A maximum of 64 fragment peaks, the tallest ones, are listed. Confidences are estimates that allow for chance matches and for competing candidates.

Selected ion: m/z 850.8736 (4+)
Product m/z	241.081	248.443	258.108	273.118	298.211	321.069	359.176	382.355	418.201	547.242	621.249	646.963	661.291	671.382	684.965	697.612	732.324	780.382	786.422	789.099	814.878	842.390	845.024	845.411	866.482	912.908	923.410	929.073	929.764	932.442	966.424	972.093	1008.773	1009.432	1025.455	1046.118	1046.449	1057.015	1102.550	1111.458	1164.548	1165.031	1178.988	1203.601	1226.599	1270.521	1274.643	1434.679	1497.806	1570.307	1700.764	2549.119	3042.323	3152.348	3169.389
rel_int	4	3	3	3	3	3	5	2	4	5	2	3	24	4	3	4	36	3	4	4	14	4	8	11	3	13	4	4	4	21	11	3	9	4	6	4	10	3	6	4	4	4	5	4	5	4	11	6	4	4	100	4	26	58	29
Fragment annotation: y3 +QDR 418.201; y4 +E 547.242; y5 +N 661.291; y6 +A 732.324; y7 +L 845.411; y8 +S 932.442; y10 +GI 1102.550; y11 +T 1203.601; y12 +A 1274.643; y13 +C[Carbamidomethyl] 1434.679; y14^2 +H[Carbamidomethyl] 814.878; y18^2 1057.015; y20^2 +SQ 1164.548; y23^3 +C[Carbamidomethyl]C[Carbamidomethyl]H 929.073; y25 +EQ 3042.323; b3 +MVQ 359.176; y2-NH3 273.118; y26-H2O 3152.348; int. QE 258.108; int. C[Carbamidomethyl]C[Carbamidomethyl] 321.069
Best match: MVQEQC[Carbamidomethyl]C[Carbamidomethyl]HSQLEELH[Carbamidomethyl]C[Carbamidomethyl]ATGISLANEQDR
Match confidence: 85%
Alternatives: n/a
Modifications: carbamidomethylation on C6, carbamidomethylation on C7, carbamidomethylation on H15 and carbamidomethylation on C16
Molecular formula: C135H218N44O51S4
Calculated mass: 3399.4700 Da
Error: -1.4 ppm
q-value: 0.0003
Protein match: Fibulin-1 (FBLN1, P23142)
Organism: Homo sapiens
Neutral mass: 3399.465 Da
Stretches of unproven order: M1-Q3, E4-Q5, C6-H8, S9-Q10, L11-L14, G19-I20, Q26-R28

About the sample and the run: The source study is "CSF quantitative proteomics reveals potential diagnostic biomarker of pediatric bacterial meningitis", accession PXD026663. The sample originates from Homo sapiens. Conditions of this sample: material: cerebrospinal fluid. Digest: trypsin. Run on Q Exactive. The software merged each recognised isotope cluster into one peak at charge 1.